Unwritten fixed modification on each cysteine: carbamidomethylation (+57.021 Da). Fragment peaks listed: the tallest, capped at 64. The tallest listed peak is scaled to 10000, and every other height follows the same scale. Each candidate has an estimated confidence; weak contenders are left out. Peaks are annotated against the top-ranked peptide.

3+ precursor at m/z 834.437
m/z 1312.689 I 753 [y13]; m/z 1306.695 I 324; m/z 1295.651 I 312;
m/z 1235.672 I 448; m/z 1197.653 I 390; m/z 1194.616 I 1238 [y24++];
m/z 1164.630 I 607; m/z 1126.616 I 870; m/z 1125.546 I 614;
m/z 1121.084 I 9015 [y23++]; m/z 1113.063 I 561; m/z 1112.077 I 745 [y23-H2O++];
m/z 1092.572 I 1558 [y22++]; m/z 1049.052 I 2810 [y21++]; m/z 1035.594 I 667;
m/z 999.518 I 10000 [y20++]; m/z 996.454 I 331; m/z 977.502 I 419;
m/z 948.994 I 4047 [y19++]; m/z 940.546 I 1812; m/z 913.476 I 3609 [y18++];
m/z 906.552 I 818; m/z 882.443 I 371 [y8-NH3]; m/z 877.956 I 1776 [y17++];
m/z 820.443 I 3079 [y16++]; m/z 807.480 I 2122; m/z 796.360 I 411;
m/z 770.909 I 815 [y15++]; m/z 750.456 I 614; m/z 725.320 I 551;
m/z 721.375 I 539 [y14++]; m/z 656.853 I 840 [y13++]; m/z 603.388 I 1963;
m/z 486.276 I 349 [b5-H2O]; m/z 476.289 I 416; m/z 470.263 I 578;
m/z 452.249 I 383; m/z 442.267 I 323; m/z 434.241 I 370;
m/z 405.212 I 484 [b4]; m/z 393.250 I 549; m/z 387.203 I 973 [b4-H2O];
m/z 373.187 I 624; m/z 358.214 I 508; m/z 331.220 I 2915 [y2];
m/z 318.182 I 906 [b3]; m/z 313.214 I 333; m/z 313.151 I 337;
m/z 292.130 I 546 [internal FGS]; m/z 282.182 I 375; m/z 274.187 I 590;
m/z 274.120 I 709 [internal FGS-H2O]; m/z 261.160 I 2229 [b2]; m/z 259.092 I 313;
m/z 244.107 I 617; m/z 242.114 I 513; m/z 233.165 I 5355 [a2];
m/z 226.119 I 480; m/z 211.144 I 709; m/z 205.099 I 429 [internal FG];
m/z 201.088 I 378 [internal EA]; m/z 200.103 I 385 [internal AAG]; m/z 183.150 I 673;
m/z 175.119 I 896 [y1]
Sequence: LFGSVTAADVVEAVTAAGGPELDRR (0.99)
Elemental formula: C108H177N31O37 | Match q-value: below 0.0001 | Protein: Large ribosomal subunit protein bL9 (rplI, Q0RAR7) | Position in protein: 89-113 | Measured neutral mass: 2500.289 Da | Order not shown by the fragments: A13-D23

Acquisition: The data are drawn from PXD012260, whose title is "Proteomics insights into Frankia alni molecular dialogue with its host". The origin of the sample is Frankia alni ACN14a. Sample conditions: strain: ACN14a. Peptides were generated by digestion with trypsin. Instrument of acquisition: Q Exactive.